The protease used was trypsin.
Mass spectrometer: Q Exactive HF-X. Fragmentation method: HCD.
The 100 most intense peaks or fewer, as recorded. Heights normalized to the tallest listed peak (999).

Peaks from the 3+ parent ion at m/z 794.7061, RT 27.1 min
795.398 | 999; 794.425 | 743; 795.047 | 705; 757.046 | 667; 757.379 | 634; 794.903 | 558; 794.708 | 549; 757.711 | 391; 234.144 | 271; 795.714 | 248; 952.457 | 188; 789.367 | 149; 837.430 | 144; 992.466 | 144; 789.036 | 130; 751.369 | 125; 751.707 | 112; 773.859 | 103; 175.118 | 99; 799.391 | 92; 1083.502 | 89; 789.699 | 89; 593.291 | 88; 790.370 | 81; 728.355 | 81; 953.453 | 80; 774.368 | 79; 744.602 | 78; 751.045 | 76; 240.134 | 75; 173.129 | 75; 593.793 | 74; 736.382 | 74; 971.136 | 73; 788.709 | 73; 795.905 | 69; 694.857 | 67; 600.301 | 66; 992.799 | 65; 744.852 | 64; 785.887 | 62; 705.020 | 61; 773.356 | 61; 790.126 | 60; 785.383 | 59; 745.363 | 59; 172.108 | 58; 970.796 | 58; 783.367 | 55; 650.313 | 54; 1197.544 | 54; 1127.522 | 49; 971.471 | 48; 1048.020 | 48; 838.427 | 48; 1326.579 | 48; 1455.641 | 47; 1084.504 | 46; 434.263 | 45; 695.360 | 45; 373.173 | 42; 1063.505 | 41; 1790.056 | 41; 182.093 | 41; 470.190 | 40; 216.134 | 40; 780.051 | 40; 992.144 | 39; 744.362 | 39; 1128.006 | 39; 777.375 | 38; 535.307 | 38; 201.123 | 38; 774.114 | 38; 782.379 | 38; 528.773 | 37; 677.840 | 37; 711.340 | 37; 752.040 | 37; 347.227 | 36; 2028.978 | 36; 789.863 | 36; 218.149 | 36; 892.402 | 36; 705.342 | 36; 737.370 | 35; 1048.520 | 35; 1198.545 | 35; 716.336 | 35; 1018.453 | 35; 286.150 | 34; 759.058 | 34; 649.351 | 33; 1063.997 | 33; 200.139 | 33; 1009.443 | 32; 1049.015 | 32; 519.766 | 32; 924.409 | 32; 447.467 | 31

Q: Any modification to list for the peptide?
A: No modification to report.

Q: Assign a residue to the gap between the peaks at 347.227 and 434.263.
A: The gap is 87.036, which matches serine (S), residue mass 87.032.

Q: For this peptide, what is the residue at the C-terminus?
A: That is lysine (K).

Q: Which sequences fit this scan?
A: {"KEDNIQAKEENMDTSNTSISK": "99%"}

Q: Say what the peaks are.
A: 234.144 y2+, 347.227 y3+, 434.263 y4+, 535.307 y5+, 649.351 y6+, 736.382 y7+, 837.430 y8+, 952.457 y9+, 1083.502 y10+, 1197.544 y11+, 1326.579 y12+, 1455.641 y13+, 1127.522 y20++, 373.173 b3+, 600.301 b5+, 728.355 b6+, 799.391 b7+, 528.773 b9++, 593.291 b10++, 650.313 b11++, 773.356 b13++, 924.409 b16++, 1018.453 b18++, 216.134 y2-H2O+, 783.367 y14-H2O++, 240.134 b2-H2O+, 470.190 b4-NH3+, 711.340 b6-NH3+, 782.379 b7-NH3+, 519.766 b9-H2O++, 1009.443 b18-H2O++, 788.709 precursor-H2O+++, 789.036 precursor-NH3+++, 794.708 precursor+++, 173.129 internal SI-CO, 200.139 internal AK, 201.123 internal SI, 593.793 b10++ isotope, 773.859 b13++ isotope, 789.367 precursor-NH3+++ isotope, 789.699 precursor-NH3+++ 2nd isotope, 795.047 precursor+++ isotope, 838.427 y8+ isotope, 953.453 y9+ isotope, 1084.504 y10+ isotope, 1198.545 y11+ isotope

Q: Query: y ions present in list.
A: y2, y3, y4, y5, y6, y7, y8, y9, y10, y11, y12, y13 and y20.

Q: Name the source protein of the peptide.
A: La-related protein 7 (LARP7, Q4G0J3), residues 230 to 250.